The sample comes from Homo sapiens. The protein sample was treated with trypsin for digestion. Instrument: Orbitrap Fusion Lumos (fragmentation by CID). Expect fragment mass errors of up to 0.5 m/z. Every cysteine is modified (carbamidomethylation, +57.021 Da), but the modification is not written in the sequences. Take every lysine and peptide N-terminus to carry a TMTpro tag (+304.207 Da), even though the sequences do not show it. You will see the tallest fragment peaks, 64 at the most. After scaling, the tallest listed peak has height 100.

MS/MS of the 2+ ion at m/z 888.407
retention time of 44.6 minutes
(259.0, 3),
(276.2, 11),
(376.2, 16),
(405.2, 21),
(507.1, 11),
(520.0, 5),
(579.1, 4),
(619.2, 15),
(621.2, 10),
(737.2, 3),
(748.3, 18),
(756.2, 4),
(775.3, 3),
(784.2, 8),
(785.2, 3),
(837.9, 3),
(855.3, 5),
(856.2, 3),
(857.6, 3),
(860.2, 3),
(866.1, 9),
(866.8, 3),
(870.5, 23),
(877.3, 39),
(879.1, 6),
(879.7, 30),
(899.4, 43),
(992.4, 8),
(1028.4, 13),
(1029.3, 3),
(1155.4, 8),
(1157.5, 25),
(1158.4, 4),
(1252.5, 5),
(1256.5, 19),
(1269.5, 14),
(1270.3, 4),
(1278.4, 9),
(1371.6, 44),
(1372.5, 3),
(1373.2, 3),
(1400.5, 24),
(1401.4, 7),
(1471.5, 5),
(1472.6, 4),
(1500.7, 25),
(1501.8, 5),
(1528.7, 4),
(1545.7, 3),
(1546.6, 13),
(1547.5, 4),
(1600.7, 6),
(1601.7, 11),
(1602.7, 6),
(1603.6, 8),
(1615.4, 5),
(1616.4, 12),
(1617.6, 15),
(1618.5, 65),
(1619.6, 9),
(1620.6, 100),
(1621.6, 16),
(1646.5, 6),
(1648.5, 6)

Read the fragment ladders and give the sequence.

In neutral form, the 2+ precursor at m/z 888.407 has a mass of 1774.799 Da.

Reading from the C-terminal end, the y series starts at water plus a proton (19.018):
y2 276.2: +257.2 = possibly A + W, or C(+57.02) + P, or E + Q, or R + T
y3 405.2: +129.0 = E
y5 619.2: +214.0 = possibly D + V, or L/I + T
y6 748.3: +129.1 = E
y7 877.3: +129.0 = E
y8 992.4: +115.1 = D
y9 1155.4: +163.0 = Y
y10 1269.5: +114.1 = N
y11 1400.5: +131.0 = M
How far from the last y ion to MH+? 375.3 = A with the terminal +304.21

From a start of one proton (1.007), the b ions read from the N-terminal end:
b1 376.2: +375.2 = A with the terminal +304.21
b2 507.1: +130.9 = M
b3 621.2: +114.1 = N
b4 784.2: +163.0 = Y
b5 899.4: +115.2 = D
b6 1028.4: +129.0 = E
b7 1157.5: +129.1 = E
b8 1256.5: +99.0 = V
b9 1371.6: +115.1 = D
b10 1500.7: +129.1 = E
b11 1601.7: +101.0 = T
Last b ion to whole peptide (MH+, less water): 156.1 = R

Record: peptide AMNYDEEVDETR, matched; mass 1774.800 Da, calculated.

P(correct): 99%
Identified fragments: {"b9": 1371.6, "b5": 899.4, "y7": 877.3, "b10": 1500.7, "b7": 1157.5, "y11": 1400.5, "y3": 405.2, "b8": 1256.5, "y6": 748.3, "b1": 376.2, "y5": 619.2, "y10": 1269.5, "b6": 1028.4, "y2": 276.2, "b2": 507.1, "b11": 1601.7, "b3": 621.2, "y9": 1155.4, "b4": 784.2, "y8": 992.4, "y11 M+1": 1401.4, "b11 M+1": 1602.7, "b10 M+1": 1501.8, "y10-NH3": 1252.5, "y10 M+1": 1270.3, "a4": 756.2, "b7 M+1": 1158.4, "y7-NH3": 860.2, "b6 M+1": 1029.3, "b9 M+1": 1372.5, "b4 M+1": 785.2}